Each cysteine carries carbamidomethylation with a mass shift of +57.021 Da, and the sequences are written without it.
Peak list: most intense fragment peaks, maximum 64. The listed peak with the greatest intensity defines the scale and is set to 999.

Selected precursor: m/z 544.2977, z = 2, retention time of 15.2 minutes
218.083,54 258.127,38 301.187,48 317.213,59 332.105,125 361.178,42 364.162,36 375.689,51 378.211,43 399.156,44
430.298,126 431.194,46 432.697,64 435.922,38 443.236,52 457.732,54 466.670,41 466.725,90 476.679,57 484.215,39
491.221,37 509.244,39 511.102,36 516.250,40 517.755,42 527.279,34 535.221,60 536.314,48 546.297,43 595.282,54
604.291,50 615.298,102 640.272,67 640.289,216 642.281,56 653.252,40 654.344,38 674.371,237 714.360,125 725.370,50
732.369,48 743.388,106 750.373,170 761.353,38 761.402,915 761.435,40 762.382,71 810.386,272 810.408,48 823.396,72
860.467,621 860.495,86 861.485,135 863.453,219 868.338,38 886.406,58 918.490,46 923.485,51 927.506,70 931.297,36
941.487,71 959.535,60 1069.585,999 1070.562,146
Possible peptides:
1. QVVSEDIGIK - 45%
2. QVVSEDLGIK - 45%
Leucine and isoleucine cannot be told apart here.
Measured neutral mass: 1086.581 Da
Peak annotations (first sequence): 317.21 -> y3, 332.11 -> internal-SED, 430.30 -> y4, 640.29 -> b6-H2O, 674.37 -> y6, 743.39 -> y7-H2O, 761.40 -> y7, 810.41 -> b8-H2O, 860.47 -> y8, 923.49 -> b9-H2O, 941.49 -> b9, 959.54 -> y9

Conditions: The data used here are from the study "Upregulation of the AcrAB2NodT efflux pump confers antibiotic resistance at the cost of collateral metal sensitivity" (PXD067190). Species of origin: Caulobacter vibrioides. The protease used was trypsin. Spectrometer: timsTOF Pro.